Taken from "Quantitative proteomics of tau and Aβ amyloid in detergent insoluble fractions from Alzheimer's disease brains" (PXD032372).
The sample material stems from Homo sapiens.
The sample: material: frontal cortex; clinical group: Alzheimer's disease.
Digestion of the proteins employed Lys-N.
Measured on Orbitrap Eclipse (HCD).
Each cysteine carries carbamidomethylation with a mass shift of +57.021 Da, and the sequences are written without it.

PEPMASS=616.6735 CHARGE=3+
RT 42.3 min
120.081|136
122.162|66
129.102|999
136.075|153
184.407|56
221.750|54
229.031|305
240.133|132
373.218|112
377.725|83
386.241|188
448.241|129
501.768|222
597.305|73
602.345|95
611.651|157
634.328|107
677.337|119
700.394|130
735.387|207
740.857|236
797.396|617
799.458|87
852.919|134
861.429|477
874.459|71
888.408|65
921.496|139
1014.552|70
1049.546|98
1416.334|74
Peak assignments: 448.241 (y4+) | 634.328 (y6+ +SV) | 735.387 (y7+ +T) | 921.496 (y9+ +SV) | 1049.546 (y10+ +Q) | 700.394 (b6+) | 799.458 (b7+ +V) | 1014.552 (b9+ +QS)
Putative peptide: KTKENVVQSVTSVAEKT - fairly confident, 90%
Mods: none
Precursor error: -0.7 ppm
Bonds covered: 7 of 16
Source protein: Gamma-synuclein (SNCG, O76070)
Protein positions: 43-59
Neutral mass: 1846.999 Da
Stretches of unproven order: K1-V6, S12-V13, A14-T17